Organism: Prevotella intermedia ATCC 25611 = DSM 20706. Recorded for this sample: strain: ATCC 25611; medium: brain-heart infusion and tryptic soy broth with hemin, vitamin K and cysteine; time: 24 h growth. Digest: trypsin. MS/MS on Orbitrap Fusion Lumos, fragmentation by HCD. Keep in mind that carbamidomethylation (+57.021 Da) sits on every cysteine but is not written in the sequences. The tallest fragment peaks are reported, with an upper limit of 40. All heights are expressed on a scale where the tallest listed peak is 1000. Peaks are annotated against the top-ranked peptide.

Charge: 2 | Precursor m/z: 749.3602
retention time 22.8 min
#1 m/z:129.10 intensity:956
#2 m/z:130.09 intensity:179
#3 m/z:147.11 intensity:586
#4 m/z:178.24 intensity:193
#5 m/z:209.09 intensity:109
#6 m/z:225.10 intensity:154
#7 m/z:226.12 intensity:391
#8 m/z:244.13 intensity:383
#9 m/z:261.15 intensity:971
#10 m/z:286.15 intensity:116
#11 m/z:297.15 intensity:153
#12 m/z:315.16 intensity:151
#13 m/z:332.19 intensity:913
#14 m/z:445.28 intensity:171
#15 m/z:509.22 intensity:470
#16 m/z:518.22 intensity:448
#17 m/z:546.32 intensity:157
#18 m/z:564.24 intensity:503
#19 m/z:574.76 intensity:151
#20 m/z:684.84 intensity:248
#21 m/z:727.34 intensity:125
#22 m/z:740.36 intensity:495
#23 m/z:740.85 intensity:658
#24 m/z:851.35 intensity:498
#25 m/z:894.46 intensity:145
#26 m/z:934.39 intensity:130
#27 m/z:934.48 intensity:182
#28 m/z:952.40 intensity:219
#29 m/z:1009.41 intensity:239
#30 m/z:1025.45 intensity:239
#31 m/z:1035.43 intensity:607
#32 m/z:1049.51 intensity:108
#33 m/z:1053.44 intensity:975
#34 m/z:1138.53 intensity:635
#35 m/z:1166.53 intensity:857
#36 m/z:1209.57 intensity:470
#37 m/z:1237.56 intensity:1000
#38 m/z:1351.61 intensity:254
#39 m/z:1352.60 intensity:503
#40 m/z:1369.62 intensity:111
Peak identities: 147.11: y1, 261.15: y2, 332.19: y3, 445.28: y4, 546.32: y5, 934.48: y9, 1049.51: y10, 684.84: y12++, 286.15: b2, 564.24: b4, 851.35: b7, 952.40: b8, 1053.44: b9, 1166.53: b10, 1237.56: b11, 1351.61: b12, 129.10: y1-H2O, 130.09: y1-NH3, 244.13: y2-NH3, 315.16: y3-NH3, 934.39: b8-H2O, 1035.43: b9-H2O, 518.22: b9-H2O++, 574.76: b10-H2O++, 1025.45: a9, 1138.53: a10, 1209.57: a11, 740.36: p-H2O++, 740.85: p-NH3++
Possible identities:
#1 ERYDGTETTIANK - 99%
Modifications: none; Formula: C62H100N18O25; Share of listed intensity explained: 84%; Cleavages seen: 10 of 12; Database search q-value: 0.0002; Neutral mass: 1496.706 Da; Order not shown by the fragments: G5-E7